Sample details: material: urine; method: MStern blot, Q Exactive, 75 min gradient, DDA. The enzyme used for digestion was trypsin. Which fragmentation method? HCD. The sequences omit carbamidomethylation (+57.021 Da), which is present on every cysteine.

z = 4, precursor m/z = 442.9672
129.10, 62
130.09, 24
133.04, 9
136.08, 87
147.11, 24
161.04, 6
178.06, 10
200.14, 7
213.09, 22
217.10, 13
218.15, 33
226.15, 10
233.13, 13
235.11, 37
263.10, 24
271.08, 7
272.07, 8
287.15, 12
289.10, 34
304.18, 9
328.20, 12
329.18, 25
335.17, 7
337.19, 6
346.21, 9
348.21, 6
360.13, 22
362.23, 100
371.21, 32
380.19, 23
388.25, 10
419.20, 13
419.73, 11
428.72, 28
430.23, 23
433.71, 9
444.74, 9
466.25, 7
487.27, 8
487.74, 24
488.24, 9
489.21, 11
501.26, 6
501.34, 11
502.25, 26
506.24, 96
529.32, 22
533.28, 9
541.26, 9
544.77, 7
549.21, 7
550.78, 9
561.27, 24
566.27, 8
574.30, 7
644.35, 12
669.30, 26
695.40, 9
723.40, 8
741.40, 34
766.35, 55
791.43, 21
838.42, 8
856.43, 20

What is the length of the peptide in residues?
Residue count: 14.

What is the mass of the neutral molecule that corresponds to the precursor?
Mass (neutral) 1767.840 Da, computed as (m/z − 1.00728) × 4.

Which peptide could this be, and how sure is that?
FDFRPKPDPYCQAK
Reliability: 99%

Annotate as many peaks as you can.
m/z 147.11: y1+
m/z 218.15: y2+
m/z 346.21: y3+
m/z 506.24: y4+
m/z 669.30: y5+
m/z 766.35: y6+
m/z 541.26: y13+++
m/z 263.10: b2+
m/z 566.27: b4+
m/z 791.43: b6+
m/z 444.74: b7++
m/z 502.25: b8++
m/z 335.17: b8+++
m/z 550.78: b9++
m/z 129.10: y1-H2O+
m/z 130.09: y1-NH3+
m/z 200.14: y2-H2O+
m/z 328.20: y3-H2O+
m/z 329.18: y3-NH3+
m/z 489.21: y4-NH3+
m/z 235.11: a2+
m/z 213.09: internal PD
m/z 226.15: internal PK
m/z 289.10: internal CQ
m/z 304.18: internal FR
m/z 360.13: internal CQA
m/z 419.20: internal DFR
m/z 529.32: internal FRPK
m/z 549.21: internal PYCQ
m/z 133.04: imm(C(cam))
m/z 136.08: imm(Y)